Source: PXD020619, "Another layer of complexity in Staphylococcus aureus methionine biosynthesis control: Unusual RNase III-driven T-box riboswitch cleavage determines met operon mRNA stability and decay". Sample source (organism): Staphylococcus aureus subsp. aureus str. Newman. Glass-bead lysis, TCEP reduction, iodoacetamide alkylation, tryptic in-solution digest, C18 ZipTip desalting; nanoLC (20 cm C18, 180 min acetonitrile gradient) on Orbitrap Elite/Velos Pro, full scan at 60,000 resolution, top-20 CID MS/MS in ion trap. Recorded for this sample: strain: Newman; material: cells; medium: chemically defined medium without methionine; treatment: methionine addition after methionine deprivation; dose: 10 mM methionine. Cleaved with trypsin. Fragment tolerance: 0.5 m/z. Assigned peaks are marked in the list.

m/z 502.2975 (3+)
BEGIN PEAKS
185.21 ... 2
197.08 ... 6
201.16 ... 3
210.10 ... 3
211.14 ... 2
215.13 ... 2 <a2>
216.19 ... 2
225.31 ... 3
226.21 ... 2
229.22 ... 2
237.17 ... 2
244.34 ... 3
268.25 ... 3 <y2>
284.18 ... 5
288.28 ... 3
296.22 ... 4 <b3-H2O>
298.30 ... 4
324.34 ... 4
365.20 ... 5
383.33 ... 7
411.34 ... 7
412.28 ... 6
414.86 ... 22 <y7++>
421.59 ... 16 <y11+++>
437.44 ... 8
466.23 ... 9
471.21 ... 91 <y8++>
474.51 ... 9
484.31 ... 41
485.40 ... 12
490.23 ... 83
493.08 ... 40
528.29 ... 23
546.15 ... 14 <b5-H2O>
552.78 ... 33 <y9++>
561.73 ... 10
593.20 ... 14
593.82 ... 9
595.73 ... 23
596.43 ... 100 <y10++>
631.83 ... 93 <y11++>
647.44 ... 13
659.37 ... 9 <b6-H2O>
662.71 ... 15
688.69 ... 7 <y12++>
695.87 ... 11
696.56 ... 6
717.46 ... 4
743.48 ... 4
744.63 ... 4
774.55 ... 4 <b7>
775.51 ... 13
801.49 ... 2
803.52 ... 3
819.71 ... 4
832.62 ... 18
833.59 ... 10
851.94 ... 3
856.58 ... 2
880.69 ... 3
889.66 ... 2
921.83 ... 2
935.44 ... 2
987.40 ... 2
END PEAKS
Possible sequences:
- ELASYLPK[+8.0142]PMVIK[+8.0142] | 0.99
Modified residues: a heavy SILAC label on K8 and a heavy SILAC label on K13; Calculated monoisotopic mass: 1503.8706 Da; Error: +0.1 ppm; Explained intensity: 46%; Backbone bonds with an ion: 8 of 12; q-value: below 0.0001; Protein: Probable glycine dehydrogenase (decarboxylating) subunit 2 (gcvPB, A6QH79); Protein positions: 294-306; Organism: Staphylococcus aureus; Observed mass: 1503.871 Da; Residues whose order the peaks leave open: K8-V11, I12-K13